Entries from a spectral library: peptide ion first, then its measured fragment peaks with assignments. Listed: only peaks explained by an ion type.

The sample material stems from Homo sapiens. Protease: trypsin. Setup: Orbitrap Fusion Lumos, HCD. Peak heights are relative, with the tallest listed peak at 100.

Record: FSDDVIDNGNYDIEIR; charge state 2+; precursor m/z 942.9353
	mass=1209.554, height=100 = y10 iso1
	mass=1208.552, height=93 = y10
	mass=1322.639, height=85 = y11 iso1
	mass=1321.635, height=83 = y11
	mass=1093.527, height=66 = y9
	mass=465.161, height=56 = b4
	mass=288.203, height=47 = y2
	mass=536.235, height=38 = a5
	mass=979.482, height=34 = y8
	mass=417.244, height=29 = y3
	mass=120.080, height=29 = immonium F
	mass=564.229, height=28 = b5
	mass=530.330, height=28 = y4
	mass=175.118, height=26 = y1
	mass=318.092, height=23 = int. SDD
	mass=417.160, height=19 = int. SDDV
	mass=235.107, height=17 = b2
	mass=207.112, height=15 = a2
	mass=546.220, height=13 = b5-H2O
	mass=136.075, height=12 = immonium Y
Confidence: 99%

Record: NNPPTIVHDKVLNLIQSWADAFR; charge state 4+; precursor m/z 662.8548
	mass=980.461, height=100 = y8
	mass=852.402, height=72 = y7
	mass=579.290, height=56 = y5
	mass=229.093, height=37 = b2
	mass=765.370, height=33 = y6
	mass=212.067, height=31 = b2-NH3
	mass=963.440, height=31 = y8-NH3
	mass=508.253, height=28 = y4
	mass=393.226, height=27 = y3
	mass=159.092, height=22 = immonium W
	mass=807.443, height=20 = y21^3+
	mass=481.729, height=17 = y8-H2O^2+
	mass=1093.546, height=10 = y9
	mass=228.134, height=9 = int. LN
	mass=962.452, height=8 = y8-H2O
	mass=175.119, height=8 = y1
	mass=341.219, height=8 = int. LNL
	mass=322.188, height=8 = y2
	mass=508.314, height=7 = int. PPTIV
	mass=326.146, height=7 = b3
	mass=201.099, height=7 = a2
	mass=1320.676, height=6 = y11
	mass=120.081, height=6 = immonium F
	mass=200.139, height=4 = int. LN-CO
	mass=519.296, height=4 = b14^3+
Confidence: 99%

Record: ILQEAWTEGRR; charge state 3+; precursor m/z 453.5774
	mass=566.778, height=100 = y9^2+
	mass=199.180, height=38 = a2
	mass=558.266, height=37 = y9-NH3^2+
	mass=502.749, height=28 = y8^2+
	mass=438.227, height=22 = y7^2+
	mass=986.472, height=20 = y8-H2O
	mass=557.773, height=19 = y9-H2O^2+
	mass=601.306, height=11 = y5-NH3
	mass=175.119, height=11 = y1
	mass=227.175, height=9 = b2
	mass=402.709, height=8 = y6^2+
	mass=493.741, height=7 = y8-H2O^2+
	mass=242.150, height=6 = int. LQ
	mass=618.332, height=5 = y5
	mass=388.241, height=5 = y3
	mass=858.422, height=5 = y7-NH3
	mass=159.091, height=4 = immonium W
	mass=787.385, height=4 = y6-NH3
	mass=230.113, height=4 = int. QE-CO
	mass=309.669, height=3 = y5^2+
	mass=258.108, height=3 = int. QE
	mass=500.256, height=3 = y4-NH3
	mass=329.145, height=3 = int. QEA
	mass=875.446, height=3 = y7
	mass=804.410, height=2 = y6
Confidence: 99%

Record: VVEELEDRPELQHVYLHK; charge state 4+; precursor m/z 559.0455
	mass=171.149, height=100 = a2
	mass=679.012, height=51 = y16^3+
	mass=199.144, height=36 = b2
	mass=888.972, height=35 = y14^2+
	mass=953.990, height=30 = y15^2+ iso1
	mass=953.493, height=20 = y15^2+
	mass=712.035, height=20 = y17^3+
	mass=832.430, height=20 = y13^2+
	mass=110.071, height=19 = immonium H
	mass=201.123, height=18 = int. VE-CO
	mass=147.113, height=16 = y1
	mass=636.332, height=16 = y15^3+ iso1
	mass=259.092, height=14 = int. EE
	mass=229.118, height=13 = int. VE
	mass=231.097, height=13 = int. EE-CO
	mass=592.984, height=13 = y14^3+
	mass=796.446, height=13 = y6
	mass=129.102, height=12 = y1-H2O
	mass=635.998, height=12 = y15^3+
	mass=659.386, height=11 = y5
	mass=284.172, height=9 = y2
	mass=768.408, height=8 = y12^2+ iso1
	mass=710.395, height=8 = y11^2+
	mass=1018.015, height=8 = y16^2+
	mass=767.910, height=7 = y12^2+
	mass=130.086, height=7 = y1-NH3
	mass=215.139, height=7 = int. EL-CO
	mass=880.459, height=7 = y14-NH3^2+
	mass=266.161, height=7 = y2-H2O
	mass=823.925, height=6 = y13-NH3^2+
	mass=241.082, height=6 = int. EE-H2O
	mass=398.727, height=6 = y6^2+
	mass=358.161, height=6 = int. VEE
	mass=879.968, height=5 = y14-H2O^2+
	mass=513.280, height=5 = int. HVYL
	mass=397.254, height=5 = y3
	mass=944.488, height=4 = y15-H2O^2+
	mass=823.423, height=4 = y13-H2O^2+
	mass=136.075, height=3 = immonium Y
	mass=243.134, height=3 = int. EL
Confidence: 99%